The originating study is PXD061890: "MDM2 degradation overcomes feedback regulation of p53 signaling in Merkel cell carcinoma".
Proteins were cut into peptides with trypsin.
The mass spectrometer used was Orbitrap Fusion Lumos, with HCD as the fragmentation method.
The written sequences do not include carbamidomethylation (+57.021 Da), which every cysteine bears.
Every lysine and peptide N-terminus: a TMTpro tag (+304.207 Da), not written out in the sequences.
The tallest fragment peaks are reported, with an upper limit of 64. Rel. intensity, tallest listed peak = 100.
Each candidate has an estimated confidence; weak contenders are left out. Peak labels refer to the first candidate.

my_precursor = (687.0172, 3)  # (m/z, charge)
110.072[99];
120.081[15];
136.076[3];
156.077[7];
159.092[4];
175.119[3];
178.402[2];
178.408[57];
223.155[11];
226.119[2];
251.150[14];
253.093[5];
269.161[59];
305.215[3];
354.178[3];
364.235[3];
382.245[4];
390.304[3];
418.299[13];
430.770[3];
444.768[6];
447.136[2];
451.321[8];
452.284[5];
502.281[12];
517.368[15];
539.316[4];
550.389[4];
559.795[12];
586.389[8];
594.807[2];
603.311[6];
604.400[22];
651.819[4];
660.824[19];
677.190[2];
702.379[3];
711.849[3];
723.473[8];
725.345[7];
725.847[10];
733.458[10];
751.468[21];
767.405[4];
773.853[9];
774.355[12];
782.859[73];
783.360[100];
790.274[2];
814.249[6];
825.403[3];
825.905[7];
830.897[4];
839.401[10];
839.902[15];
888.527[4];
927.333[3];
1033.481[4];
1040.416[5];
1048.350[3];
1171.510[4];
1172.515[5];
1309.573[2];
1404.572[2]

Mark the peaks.
y2 +HI (269.161), y3 +L (382.245), y10 (1171.510), b1 +L (418.299), b2 +V (517.368), b3 +S (604.400), b4 +F (751.468), b5 +H (888.527), b5++ (444.768), b6++ +D (502.281), b7++ +D (559.795), b8++ +S (603.311), b9++ +D (660.824), b10++ +E (725.345), b11++ +D (782.859), b12++ +L (839.401), y2-H2O (251.150), y3-H2O (364.235), b3-H2O (586.389), b4-H2O (733.458), b9-H2O++ (651.819), b11-H2O++ (773.853), a1 (390.304), a4 (723.473), int HD (253.093), int DSDE (447.136), imm. H (110.072), imm. F (120.081), tag ion (305.215), b10++ iso1 (725.847), b11-H2O++ iso1 (774.355), b11++ iso1 (783.360), b12++ iso1 (839.902), y10 iso1 (1172.515)

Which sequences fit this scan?
LVSFHDDSDEDLLHI (0.99)

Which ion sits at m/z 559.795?
Identity of m/z 559.795: b7++ - the first 7 residues (LVSFHDD), charge 2+.

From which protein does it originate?
Cation-independent mannose-6-phosphate receptor (IGF2R, P11717), residues 2477 to 2491.

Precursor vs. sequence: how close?
Calculation gives m/z 687.0150, hence an error of +3.3 ppm.